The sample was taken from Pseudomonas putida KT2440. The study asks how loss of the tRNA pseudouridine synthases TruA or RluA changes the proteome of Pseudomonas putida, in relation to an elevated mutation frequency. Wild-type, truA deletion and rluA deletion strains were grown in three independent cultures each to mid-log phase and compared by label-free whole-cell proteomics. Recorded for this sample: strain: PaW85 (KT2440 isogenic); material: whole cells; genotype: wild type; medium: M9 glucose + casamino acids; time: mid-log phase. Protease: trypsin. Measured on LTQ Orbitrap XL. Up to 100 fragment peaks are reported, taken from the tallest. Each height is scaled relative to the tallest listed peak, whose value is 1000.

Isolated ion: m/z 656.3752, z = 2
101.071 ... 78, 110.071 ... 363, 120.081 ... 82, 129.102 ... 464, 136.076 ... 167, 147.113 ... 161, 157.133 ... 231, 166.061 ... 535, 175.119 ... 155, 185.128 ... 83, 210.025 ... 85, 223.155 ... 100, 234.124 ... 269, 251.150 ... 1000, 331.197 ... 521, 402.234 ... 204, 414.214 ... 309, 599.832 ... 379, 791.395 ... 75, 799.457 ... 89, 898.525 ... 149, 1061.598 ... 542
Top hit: IHYVGNILAPSK
Conf.: confident, 99%
Modifications: none | Molecular formula: C61H98N16O16 | Precursor mass error: +0.9 ppm | Bonds covered: 6 of 11 | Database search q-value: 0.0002 | Protein: Transcriptional regulator, Cro/CI family (PP_3896, Q88G30) | Measured neutral mass: 1310.736 Da
Ion assignments:
147.113,y1
331.197,y3
402.234,y4
1061.598,y10
599.832,y11^2+
251.150,b2
414.214,b3
129.102,y1-18
223.155,a2
157.133,int(LA-28)
185.128,int(LA)
110.071,imm(H)
136.076,imm(Y)